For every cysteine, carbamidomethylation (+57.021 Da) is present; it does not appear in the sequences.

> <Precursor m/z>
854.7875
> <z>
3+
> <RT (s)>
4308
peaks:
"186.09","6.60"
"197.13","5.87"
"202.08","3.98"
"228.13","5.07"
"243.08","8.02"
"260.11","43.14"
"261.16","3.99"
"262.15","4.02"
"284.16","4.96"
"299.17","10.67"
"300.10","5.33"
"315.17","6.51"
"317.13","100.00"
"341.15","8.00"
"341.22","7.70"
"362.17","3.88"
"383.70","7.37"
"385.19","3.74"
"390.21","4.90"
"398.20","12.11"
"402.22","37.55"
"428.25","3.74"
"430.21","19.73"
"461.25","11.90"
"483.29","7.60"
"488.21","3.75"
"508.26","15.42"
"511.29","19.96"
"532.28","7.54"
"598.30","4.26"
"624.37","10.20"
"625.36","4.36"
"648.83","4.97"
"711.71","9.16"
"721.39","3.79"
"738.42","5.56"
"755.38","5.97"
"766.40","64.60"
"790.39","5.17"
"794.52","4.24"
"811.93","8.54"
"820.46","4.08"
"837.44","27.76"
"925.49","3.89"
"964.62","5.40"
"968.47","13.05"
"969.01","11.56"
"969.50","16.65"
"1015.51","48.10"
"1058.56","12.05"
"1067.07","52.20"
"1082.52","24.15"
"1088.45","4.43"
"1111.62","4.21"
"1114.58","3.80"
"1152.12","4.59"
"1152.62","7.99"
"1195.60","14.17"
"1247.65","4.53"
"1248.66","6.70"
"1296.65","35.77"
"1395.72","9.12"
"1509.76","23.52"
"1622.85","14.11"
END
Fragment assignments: 262.15: y2 +SR, 390.21: y3 +Q, 461.25: y4 +A, 532.28: y5 +A, 766.40: y7 +PH, 383.70: y7++, 837.44: y8 +A, 968.47: y9 +M, 1082.52: y10 +N, 1195.60: y11 +L, 598.30: y11++, 1296.65: y12 +T, 648.83: y12++, 1395.72: y13 +V, 1509.76: y14 +N, 755.38: y14++, 1622.85: y15 +I, 811.93: y15++, 925.49: y17++ +NI, 969.01: y18++ +S, 1067.07: y20++ +PV, 1152.12: y22++ +GL, 260.11: b2 +MQ, 317.13: b3 +G, 430.21: b4 +L, 1058.56: y20-NH3++, 243.08: b2-NH3, 300.10: b3-NH3, 402.22: a4, 186.09: QG internal, 197.13: PV internal, 202.08: SN internal, 228.13: NI internal, 284.16: PVS internal, 299.17: QGL internal, 315.17: SNI internal, 341.22: NII internal, 398.20: PVSN internal, 428.25: SNII internal, 511.29: PVSNI internal, 624.37: PVSNII internal, 969.50: y18++ M+1, 1152.62: y22++ M+1
Interpretation: MQGLPVSNIINVTLNMAPHAAQSR [90%]
Modified residues: none
Molecular formula: C109H184N34O33S2
Calculated mass: 2561.3206 Da
Precursor error: +7.8 ppm
Intensity explained: 82%
Cleavages seen: 18 of 23
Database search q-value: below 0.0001
Taxon: Photorhabdus laumondii

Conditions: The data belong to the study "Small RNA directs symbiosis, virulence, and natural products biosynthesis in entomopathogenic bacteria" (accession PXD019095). Taxon: Photorhabdus laumondii. Digestion protease: trypsin. Data were collected on Q Exactive.